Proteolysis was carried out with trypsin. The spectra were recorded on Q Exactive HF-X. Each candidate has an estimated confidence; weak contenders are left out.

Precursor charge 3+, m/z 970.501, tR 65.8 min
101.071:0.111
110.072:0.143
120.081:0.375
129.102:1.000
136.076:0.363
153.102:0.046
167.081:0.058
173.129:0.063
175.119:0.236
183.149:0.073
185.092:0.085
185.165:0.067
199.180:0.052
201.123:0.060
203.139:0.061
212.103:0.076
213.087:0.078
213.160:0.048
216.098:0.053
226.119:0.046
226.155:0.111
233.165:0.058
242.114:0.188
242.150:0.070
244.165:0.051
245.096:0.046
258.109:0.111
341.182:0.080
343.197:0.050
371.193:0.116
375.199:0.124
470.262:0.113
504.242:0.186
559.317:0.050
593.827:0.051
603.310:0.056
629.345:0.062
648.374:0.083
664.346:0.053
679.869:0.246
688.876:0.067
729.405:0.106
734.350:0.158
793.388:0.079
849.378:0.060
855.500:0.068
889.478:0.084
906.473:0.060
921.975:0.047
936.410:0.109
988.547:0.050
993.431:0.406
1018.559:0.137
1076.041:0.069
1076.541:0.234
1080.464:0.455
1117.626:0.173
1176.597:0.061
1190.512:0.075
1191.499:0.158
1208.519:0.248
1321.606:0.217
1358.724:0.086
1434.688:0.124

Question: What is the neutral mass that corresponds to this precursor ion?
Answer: 2908.481 Da, which is the difference m/z − 1.00728 multiplied by 3.

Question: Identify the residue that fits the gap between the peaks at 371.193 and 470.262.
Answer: The step is 99.069; valine (V) has residue mass 99.068 and matches it.

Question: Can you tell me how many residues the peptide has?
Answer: A total of 28 residues.

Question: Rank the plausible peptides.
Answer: ADALVGKSIYVSATVILQSGSDMVEAER (confidence 0.99)

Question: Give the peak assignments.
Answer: y1 175.119, y3 375.199, y4 504.242, y5 603.310, y6 734.350, y7 849.378, y8 936.410, y9 993.431, y10 1080.464, y11 1208.519, y12 1321.606, y13 1434.688, b3 258.109, b4 371.193, b5 470.262, b9 855.500, b10 1018.559, b11 1117.626, b11^2 559.317, b14^2 688.876, y11-18 1190.512, y11-17 1191.499, y20-17^2 1076.041, b12-18^2 593.827, b13-18^2 629.345, b14-18 1358.724, b14-18^2 679.869, b15-18^2 729.405, a4 343.197, int SI-28 173.129, int LV-28 185.165, int SI 201.123, int LV 213.160, int QS 216.098, int LQ 242.150, imm. Q 101.071, imm. Y 136.076

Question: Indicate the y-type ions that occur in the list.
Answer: y1, y3, y4, y5, y6, y7, y8, y9, y10, y11, y12 and y13.

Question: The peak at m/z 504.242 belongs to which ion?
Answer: The peak at m/z 504.242 belongs to y4, i.e. the last 4 residues (EAER), charge 1+.